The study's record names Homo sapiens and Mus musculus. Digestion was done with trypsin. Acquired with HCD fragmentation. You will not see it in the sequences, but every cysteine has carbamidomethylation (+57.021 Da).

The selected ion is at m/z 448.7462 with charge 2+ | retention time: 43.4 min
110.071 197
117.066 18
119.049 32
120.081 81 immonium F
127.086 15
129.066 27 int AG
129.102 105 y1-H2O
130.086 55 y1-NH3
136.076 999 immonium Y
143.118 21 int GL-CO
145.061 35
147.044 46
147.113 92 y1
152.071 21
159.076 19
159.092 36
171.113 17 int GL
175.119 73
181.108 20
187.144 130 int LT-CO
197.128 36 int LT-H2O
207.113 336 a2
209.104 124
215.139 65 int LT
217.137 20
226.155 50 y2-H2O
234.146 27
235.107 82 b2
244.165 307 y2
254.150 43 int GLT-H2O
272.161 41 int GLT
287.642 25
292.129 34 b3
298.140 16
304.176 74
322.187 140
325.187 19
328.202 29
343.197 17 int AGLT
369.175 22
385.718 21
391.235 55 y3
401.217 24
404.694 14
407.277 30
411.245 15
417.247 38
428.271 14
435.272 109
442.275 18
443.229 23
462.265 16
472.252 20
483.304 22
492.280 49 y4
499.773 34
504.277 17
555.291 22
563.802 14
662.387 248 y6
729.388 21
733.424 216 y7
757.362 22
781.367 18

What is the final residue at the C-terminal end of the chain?
That is lysine (K).

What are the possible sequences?
YAGLTFPK
Confidence: 0.99